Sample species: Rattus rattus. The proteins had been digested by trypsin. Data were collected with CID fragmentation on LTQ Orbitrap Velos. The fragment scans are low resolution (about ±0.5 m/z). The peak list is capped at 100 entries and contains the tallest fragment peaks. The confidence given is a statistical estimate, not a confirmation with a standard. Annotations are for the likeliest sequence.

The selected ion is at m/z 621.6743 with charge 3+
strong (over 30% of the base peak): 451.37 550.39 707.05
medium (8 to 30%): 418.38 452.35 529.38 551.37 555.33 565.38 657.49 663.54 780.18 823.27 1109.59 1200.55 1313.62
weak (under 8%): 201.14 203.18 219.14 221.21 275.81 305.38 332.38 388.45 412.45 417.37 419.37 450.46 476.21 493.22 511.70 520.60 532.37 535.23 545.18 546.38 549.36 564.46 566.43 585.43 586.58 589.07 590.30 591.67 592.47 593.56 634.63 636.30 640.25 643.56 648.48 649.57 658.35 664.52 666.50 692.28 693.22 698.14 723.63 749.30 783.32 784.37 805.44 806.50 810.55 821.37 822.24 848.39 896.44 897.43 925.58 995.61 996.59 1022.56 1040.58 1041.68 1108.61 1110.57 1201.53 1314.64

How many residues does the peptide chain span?
Residue count: 11.

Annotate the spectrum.
275.81 y2²⁺ | 418.38 b1 | 419.37 b1+i | 451.37 y1 | 452.35 y1+i | 550.39 y2 | 551.37 y2+i | 565.38 b2 | 566.43 b2+i | 657.49 b9²⁺ | 663.54 y3 | 664.52 y3+i | 666.50 b3 | 707.05 b10²⁺ | 805.44 y4-H2O | 806.50 y4-H2O+i | 810.55 b5 | 925.58 b6 | 1040.58 b7 | 1041.68 b7+i | 1200.55 b8 | 1201.53 b8+i | 1313.62 b9 | 1314.64 b9+i

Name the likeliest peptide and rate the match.
[iTRAQ8plex]-IFTGSDDC[Carbamidomethyl]LVK[iTRAQ8plex] (very strong, 99%)

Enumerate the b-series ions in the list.
b1, b2, b3, b5, b6, b7, b8, b9 and b10.

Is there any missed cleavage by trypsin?
No.

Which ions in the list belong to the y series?
y1, y2 and y3.

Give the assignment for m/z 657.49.
The peak at m/z 657.49 comes from b9²⁺, that is, the first 9 residues (IFTGSDDCL), charge 2+.